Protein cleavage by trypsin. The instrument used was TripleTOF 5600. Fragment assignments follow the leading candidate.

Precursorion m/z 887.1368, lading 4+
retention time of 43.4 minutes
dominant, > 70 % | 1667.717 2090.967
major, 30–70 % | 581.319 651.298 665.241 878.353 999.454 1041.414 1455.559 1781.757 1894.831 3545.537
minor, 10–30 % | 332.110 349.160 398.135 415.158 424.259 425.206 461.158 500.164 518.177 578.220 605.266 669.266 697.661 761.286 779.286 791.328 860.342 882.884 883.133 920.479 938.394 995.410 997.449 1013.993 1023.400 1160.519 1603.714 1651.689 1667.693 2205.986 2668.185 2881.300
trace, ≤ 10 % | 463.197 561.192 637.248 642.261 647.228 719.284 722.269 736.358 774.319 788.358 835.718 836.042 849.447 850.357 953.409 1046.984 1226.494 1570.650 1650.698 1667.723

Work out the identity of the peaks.
mz,ion
425.206,y3+ +YDK
651.298,y5+ +PE
788.358,y6+ +H
999.454,y8+ +PN
1570.650,y13+
1667.717,y14+ +P
1781.757,y15+ +N
1894.831,y16+ +L
997.449,y17++ +V
2090.967,y18+ +P
697.661,y18+++
2205.986,y19+ +D
1160.519,y20++ +N
835.718,y22+++ +GQ
2668.185,y23+ +Y
2881.300,y26+ +GGV
332.110,b3+ +SDE
461.158,b4+ +E
518.177,b5+ +G
665.241,b6+ +F
722.269,b7+ +G
779.286,b8+ +G
878.353,b9+ +V
1041.414,b10+ +Y
1226.494,b12+ +GQ
1455.559,b14+ +ND
1651.689,b16+ +PV
1603.714,y14-CH4SO+
1650.698,y14-NH3+
500.164,b5-H2O+
647.228,b6-H2O+
761.286,b8-H2O+
860.342,b9-H2O+
1023.400,b10-H2O+
637.248,a6+
850.357,a9+
882.884,parent-NH3++++
3545.537,parent+
349.160,int HPN
415.158,int GQND
463.197,int YGQN
669.266,int PGTEM[Oxidation]H
883.133,parent-NH3++++ isotope

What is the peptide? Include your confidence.
SDEEGFGGVYGQNDPVLNPGTEM[Oxidation]HPNHPEYDK (confidence 99%)

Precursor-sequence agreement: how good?
With a calculated m/z of 887.1351, the error comes to +1.9 ppm.

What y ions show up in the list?
y3, y5, y6, y8, y13, y14, y15, y16, y17, y18, y19, y20, y22, y23 and y26.

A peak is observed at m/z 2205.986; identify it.
m/z 2205.986, ion y19+, the last 19 residues (DPVLNPGTEMHPNHPEYDK), charge 1+.